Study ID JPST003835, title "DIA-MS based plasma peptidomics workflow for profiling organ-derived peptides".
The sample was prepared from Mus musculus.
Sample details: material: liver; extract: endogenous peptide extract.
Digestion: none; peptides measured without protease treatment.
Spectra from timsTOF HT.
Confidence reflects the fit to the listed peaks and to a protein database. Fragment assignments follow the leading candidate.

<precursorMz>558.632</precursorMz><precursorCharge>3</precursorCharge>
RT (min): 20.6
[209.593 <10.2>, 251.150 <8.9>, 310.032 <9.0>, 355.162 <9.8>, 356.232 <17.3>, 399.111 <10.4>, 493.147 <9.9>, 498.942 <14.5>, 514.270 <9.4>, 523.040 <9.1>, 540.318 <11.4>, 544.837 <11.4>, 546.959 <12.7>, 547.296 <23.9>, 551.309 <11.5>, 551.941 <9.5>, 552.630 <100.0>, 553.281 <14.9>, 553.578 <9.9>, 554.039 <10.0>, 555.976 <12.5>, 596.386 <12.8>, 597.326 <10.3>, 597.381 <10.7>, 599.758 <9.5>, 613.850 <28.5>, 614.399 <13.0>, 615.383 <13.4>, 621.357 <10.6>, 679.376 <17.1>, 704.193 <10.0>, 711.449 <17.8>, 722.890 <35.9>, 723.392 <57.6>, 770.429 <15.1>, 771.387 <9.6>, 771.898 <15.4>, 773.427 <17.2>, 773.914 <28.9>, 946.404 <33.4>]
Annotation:
552.630	precursor-18^3
723.392	y12^2 iso1
722.890	y12^2
946.404	b8-17
613.850	y10^2
711.449	y6
356.232	y6^2
773.427	y13^2
679.376	y11^2
614.399	y5
596.386	y5-18
540.318	y9^2
597.381	y5-17
771.387	b13-17^2
Proposed peptides:
1. QTSMFPRDPKRLTP | almost certain
Modified residues: none | Molecular formula: C73H120N22O21S | Monoisotopic mass: 1672.8719 Da | Bond coverage: 7 of 13 | Source protein: Aspartate--tRNA ligase, cytoplasmic (Dars1, Q922B2) | Taxon: Mus musculus | Observed mass: 1672.874 Da